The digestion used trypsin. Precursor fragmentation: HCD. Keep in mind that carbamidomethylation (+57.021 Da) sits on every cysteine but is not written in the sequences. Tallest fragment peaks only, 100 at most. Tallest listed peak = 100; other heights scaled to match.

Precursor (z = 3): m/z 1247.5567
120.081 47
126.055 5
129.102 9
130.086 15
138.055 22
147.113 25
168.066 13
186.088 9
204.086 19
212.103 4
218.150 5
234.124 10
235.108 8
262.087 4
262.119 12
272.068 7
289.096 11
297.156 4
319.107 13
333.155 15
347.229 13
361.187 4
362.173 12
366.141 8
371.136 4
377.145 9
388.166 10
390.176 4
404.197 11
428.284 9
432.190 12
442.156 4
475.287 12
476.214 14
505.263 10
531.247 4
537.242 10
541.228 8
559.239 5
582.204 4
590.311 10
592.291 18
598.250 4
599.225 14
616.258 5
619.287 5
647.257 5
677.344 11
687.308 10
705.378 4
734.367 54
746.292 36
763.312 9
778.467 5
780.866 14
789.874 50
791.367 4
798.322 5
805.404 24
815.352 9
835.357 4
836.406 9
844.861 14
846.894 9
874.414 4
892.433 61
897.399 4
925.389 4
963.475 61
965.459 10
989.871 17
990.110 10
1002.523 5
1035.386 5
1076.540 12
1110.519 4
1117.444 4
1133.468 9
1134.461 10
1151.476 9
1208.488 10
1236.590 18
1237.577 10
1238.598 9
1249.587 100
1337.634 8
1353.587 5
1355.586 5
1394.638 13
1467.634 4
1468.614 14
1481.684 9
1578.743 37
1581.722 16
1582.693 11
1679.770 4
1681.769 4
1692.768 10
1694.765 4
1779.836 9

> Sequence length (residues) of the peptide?
Its length is 35 residues.

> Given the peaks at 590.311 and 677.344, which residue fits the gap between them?
Gap of 87.033 observed, consistent with residue mass 87.032 for serine (S).

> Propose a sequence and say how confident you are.
QCVNNFSDSVGFANFVDFNPSGTCIASAGSDQTVK
Confidence: 99%
Other candidates: none in contention

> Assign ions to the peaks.
147.11: y1 +K
347.23: y3 +TV
475.29: y4 +Q
590.31: y5 +D
677.34: y6 +S
734.37: y7 +G
805.40: y8 +A
892.43: y9 +S
963.48: y10 +A
1076.54: y11 +I
1236.59: y12 +C
1337.63: y13 +T
1394.64: y14 +G
1481.68: y15 +S
1578.74: y16 +P
789.87: y16++
1692.77: y17 +N
846.89: y17++
289.10: b2 +QC
388.17: b3 +V
616.26: b5 +NN
763.31: b6 +F
1151.48: b10
1208.49: b11 +G
1355.59: b12 +F
129.10: y1-H2O
130.09: y1-NH3
874.41: y9-H2O
780.87: y16-H2O++
272.07: b2-NH3
371.14: b3-NH3
598.25: b5-H2O
599.23: b5-NH3
746.29: b6-NH3
1035.39: b9-NH3
1133.47: b10-H2O
1134.46: b10-NH3
186.09: int. AN
212.10: int. NP
234.12: int. NF-CO
235.11: int. FS
262.09: int. TC
262.12: int. NF
319.11: int. GTC
333.16: int. FAN
361.19: int. NFV
362.17: int. FVD
377.15: int. DFN
390.18: int. GFAN
432.19: int. GTCI
476.21: int. NFVD
120.08: F immonium